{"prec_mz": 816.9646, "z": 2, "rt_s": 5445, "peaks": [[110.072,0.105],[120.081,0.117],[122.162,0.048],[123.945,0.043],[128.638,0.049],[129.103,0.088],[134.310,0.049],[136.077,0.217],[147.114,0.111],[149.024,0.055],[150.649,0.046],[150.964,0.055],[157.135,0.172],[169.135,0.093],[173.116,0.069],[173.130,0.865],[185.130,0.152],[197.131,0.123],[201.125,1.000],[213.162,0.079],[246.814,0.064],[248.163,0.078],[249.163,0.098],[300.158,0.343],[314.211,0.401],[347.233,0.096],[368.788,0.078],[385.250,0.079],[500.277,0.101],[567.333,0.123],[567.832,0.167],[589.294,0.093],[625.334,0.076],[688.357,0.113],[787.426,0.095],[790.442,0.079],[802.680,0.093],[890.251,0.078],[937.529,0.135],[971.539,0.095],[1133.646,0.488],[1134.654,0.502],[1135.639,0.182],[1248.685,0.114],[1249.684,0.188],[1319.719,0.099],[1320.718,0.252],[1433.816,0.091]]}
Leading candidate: TVLADPVFNMVVVTK (very high, 99%)
Modifications: none
Error: +11.6 ppm
Cleavages seen: 8 of 14
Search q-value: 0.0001
Labelled peaks: 147.114: y1, 248.163: y2, 347.233: y3, 937.529: y8, 1133.646: y10, 567.333: y10^2+, 1248.685: y11, 1319.719: y12, 201.125: b2, 314.211: b3, 385.250: b4, 500.277: b5, 129.103: y1-H2O, 173.130: a2, 157.135: internal LA-CO, 169.135: internal PV-CO, 185.130: internal LA, 197.131: internal PV, 213.162: internal VL, 300.158: internal LAD, 688.357: internal PVFNMV, 120.081: imm F, 567.832: y10^2+ M+1, 1134.654: y10 M+1

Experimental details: The protein sample was treated with trypsin for digestion. For these measurements the instrument was Orbitrap Fusion and fragmentation was done by HCD.